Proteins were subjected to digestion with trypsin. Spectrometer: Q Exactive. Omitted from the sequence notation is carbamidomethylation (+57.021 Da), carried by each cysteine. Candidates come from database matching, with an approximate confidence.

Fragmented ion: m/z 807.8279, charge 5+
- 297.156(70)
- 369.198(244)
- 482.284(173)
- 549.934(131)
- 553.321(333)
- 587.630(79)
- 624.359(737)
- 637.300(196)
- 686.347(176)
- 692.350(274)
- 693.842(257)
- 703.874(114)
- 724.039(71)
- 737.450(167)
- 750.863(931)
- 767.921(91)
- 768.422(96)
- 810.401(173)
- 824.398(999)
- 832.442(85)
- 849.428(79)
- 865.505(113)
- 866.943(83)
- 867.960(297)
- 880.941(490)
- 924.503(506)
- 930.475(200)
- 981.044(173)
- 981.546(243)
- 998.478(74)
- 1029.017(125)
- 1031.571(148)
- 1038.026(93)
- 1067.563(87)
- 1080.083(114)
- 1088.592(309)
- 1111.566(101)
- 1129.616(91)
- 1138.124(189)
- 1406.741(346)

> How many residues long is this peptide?
Length: 39 residues.

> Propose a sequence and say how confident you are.
HEAALGAGAAHSEALNFIVNTILAEKPELSDQIAAIGHR 0.99

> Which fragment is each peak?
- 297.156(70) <unassigned>
- 369.198(244) <y(3)>
- 482.284(173) <y(4)>
- 549.934(131) <b(17)³⁺>
- 553.321(333) <y(5)>
- 587.630(79) <b(18)³⁺>
- 624.359(737) <y(6)>
- 637.300(196) <b(14)²⁺>
- 686.347(176) <unassigned>
- 692.350(274) <b(21)³⁺>
- 693.842(257) <b(15)²⁺>
- 703.874(114) <y(13)²⁺>
- 724.039(71) <unassigned>
- 737.450(167) <y(7)>
- 750.863(931) <b(16)²⁺>
- 767.921(91) <y(14)²⁺>
- 768.422(96) <y(14)²⁺ 13C>
- 810.401(173) <unassigned>
- 824.398(999) <b(17)²⁺>
- 832.442(85) <y(15)²⁺>
- 849.428(79) <b(10)>
- 865.505(113) <y(8)>
- 866.943(83) <unassigned>
- 867.960(297) <y(16)²⁺>
- 880.941(490) <b(18)²⁺>
- 924.503(506) <y(17)²⁺>
- 930.475(200) <b(19)²⁺>
- 981.044(173) <y(18)²⁺>
- 981.546(243) <y(18)²⁺ 13C>
- 998.478(74) <unassigned>
- 1029.017(125) <b(21)-H2O²⁺>
- 1031.571(148) <y(19)²⁺>
- 1038.026(93) <b(21)²⁺>
- 1067.563(87) <y(10)>
- 1080.083(114) <y(20)-NH3²⁺>
- 1088.592(309) <y(20)²⁺>
- 1111.566(101) <unassigned>
- 1129.616(91) <y(21)-NH3²⁺>
- 1138.124(189) <y(21)²⁺>
- 1406.741(346) <y(13)>

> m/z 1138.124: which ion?
The identity of the m/z 1138.124 peak is y(21)²⁺: the last 21 residues (VNTILAEKPELSDQIAAIGHR), charge 2+.

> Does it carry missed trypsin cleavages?
The peptide contains none.

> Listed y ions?
y3, y4, y5, y6, y7, y8, y10, y13, y14, y15, y16, y17, y18, y19, y20 and y21.